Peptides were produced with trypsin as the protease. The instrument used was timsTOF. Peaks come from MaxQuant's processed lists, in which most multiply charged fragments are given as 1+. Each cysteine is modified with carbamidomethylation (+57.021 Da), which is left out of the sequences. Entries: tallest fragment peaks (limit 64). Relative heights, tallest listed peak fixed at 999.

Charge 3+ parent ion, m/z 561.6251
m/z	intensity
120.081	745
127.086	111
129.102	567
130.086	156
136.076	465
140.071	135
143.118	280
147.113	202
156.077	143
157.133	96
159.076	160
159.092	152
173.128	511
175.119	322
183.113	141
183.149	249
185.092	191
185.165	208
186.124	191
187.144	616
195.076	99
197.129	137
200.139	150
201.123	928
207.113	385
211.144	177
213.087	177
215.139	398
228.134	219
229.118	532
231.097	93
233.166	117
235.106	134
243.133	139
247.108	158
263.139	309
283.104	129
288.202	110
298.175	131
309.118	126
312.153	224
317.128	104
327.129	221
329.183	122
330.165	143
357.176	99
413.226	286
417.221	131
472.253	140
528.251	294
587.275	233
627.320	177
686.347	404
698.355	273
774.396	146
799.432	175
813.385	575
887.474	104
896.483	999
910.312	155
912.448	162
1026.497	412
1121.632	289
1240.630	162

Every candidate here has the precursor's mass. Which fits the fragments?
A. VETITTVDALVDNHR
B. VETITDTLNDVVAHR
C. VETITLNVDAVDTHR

Answer: C
The b and y ions that match come to 4 for A, 4 for B and 12 for C.

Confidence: strong, 90%
Identified fragments:
y1 175.119
a2 201.123
y3++ 207.113
b2 229.118
b3-H2O 312.153
int(TLN) 329.183
b3 330.165
y3 413.226
y4 528.251
y5 627.320
y6 698.355
y7 813.385
y8 912.448
y9 1026.497
y11 1240.630